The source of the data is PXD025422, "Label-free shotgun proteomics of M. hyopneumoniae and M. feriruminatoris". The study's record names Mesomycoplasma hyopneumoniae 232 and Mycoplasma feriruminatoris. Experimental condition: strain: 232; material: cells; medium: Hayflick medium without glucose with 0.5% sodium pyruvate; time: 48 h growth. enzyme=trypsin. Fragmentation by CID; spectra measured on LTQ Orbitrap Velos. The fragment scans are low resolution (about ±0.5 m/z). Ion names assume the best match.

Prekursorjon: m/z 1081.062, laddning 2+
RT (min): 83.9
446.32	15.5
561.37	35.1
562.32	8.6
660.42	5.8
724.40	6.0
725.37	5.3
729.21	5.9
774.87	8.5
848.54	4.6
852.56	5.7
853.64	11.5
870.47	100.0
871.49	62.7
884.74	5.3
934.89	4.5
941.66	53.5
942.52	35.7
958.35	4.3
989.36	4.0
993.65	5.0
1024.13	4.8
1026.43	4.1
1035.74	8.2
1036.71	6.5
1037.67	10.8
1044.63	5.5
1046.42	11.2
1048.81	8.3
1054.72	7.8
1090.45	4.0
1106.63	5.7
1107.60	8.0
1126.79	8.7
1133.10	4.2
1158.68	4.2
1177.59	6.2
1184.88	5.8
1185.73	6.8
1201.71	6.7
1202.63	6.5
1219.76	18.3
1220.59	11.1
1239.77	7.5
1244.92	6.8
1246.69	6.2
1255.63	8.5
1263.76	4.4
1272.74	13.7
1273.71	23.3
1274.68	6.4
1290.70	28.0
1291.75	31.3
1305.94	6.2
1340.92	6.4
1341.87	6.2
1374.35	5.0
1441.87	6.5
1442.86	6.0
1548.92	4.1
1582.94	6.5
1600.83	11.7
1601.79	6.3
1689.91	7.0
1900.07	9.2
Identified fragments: 446.32 -> y4 | 561.37 -> y5 | 660.42 -> y6 | 870.47 -> y8 | 941.66 -> y9 | 1054.72 -> y10 | 1239.77 -> y12 | 1340.92 -> y13 | 1441.87 -> y14 | 1024.13 -> y20(2+) | 1035.74 -> b10 | 1106.63 -> b11 | 1219.76 -> b12 | 1290.70 -> b13 | 852.56 -> y8-18 | 853.64 -> y8-17 | 1037.67 -> y10-17 | 1201.71 -> b12-18 | 1272.74 -> b13-18 | 1273.71 -> b13-17 | 1582.94 -> b16-17 | 562.32 -> y5 13C | 871.49 -> y8 13C | 942.52 -> y9 13C | 1220.59 -> b12 13C | 1274.68 -> b13-17 13C | 1341.87 -> y13 13C | 1442.86 -> y14 13C
Peptide call: ILSSASC[+57.0215]TTNALAPLVN[+0.9840]ALDK at M+1
Match confidence: high
Close rivals: nothing close
Mods: carbamidomethylation on C7 and deamidation on N17
Formula: C92H158N24O33S
Calculated mass: 2159.1144 Da
Bond coverage: 11 of 20
Protein match: Glyceraldehyde-3-phosphate dehydrogenase (gap, Q602B4)
Precursor neutral mass: 2160.109 Da (M+1 peak)
Residues whose order the peaks leave open: L2-C7, P14-L15, A18-K21